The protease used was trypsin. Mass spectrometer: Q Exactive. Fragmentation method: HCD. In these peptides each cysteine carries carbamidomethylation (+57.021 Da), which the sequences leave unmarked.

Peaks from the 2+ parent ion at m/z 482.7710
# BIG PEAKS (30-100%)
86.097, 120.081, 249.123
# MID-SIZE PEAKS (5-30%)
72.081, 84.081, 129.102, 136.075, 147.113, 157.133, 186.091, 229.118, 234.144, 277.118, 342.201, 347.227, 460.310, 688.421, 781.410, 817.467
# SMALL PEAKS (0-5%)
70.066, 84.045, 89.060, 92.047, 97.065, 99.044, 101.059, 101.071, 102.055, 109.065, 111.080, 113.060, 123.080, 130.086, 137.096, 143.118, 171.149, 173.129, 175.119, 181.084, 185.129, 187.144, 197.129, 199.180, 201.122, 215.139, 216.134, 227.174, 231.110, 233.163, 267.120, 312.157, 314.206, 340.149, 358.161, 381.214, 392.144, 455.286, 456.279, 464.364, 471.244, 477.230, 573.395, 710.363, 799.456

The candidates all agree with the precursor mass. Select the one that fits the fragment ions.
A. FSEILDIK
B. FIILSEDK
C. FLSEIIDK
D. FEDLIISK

Result: D, FEDLIISK.

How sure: 99%
Identified fragments: 147.113 = y1, 234.144 = y2, 347.227 = y3, 460.310 = y4, 573.395 = y5, 688.421 = y6, 817.467 = y7, 277.118 = b2, 392.144 = b3, 129.102 = y1-H2O, 130.086 = y1-NH3, 216.134 = y2-H2O, 799.456 = y7-H2O, 249.123 = a2, 173.129 = int(IS-CO), 199.180 = int(LI-CO), 201.122 = int(IS), 227.174 = int(LI), 229.118 = int(DL), 314.206 = int(IIS), 340.149 = int(EDL-H2O), 342.201 = int(DLI), 358.161 = int(EDL), 455.286 = int(DLII), 471.244 = int(EDLI), 84.045 = imm. E-H2O, 84.081 = imm. K-NH3, 86.097 = imm. L/I, 102.055 = imm. E, 120.081 = imm. F